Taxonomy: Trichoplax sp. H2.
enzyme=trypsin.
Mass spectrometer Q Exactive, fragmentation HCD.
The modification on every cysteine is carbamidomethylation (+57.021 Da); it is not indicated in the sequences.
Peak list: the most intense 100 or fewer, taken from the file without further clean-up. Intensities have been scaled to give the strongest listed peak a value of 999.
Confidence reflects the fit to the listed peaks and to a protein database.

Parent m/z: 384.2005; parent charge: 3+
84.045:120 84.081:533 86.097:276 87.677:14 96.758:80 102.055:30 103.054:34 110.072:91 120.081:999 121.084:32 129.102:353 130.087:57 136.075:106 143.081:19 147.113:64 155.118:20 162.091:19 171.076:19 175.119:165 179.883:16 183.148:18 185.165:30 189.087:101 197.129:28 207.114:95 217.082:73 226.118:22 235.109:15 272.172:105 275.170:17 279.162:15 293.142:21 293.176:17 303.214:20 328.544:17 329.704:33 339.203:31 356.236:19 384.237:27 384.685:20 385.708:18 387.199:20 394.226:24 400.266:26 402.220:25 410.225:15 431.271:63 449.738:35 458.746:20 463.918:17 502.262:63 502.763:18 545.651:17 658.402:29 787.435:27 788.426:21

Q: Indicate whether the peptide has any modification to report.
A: Negative.

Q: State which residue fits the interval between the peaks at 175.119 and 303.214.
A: The spacing comes out at 128.095. That corresponds to lysine (K), residue mass 128.095.

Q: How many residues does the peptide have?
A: It contains 9 residues.

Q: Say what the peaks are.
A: 175.119 y1 +R, 303.214 y2 +K, 431.271 y3 +Q, 658.402 y5 +NI, 329.704 y5++, 787.435 y6 +E, 394.226 y6++, 458.746 y7++ +E, 502.262 y8++ +S, 235.109 b2 +FS, 449.738 y7-H2O++, 207.114 a2, 189.087 internal SE-CO, 217.082 internal SE, 84.045 imm E-H2O, 84.081 imm K-NH3, 86.097 imm L/I, 102.055 imm E, 120.081 imm F, 121.084 imm F M+1, 502.763 y8++ M+1

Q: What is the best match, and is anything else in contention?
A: {"FSEENIQKR": "99%"}

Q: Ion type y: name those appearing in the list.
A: y1, y2, y3, y5, y6, y7 and y8.

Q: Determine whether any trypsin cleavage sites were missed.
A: 1, after K8.

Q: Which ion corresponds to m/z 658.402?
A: m/z 658.402 is identified as y5, representing the last 5 residues (NIQKR), charge 1+.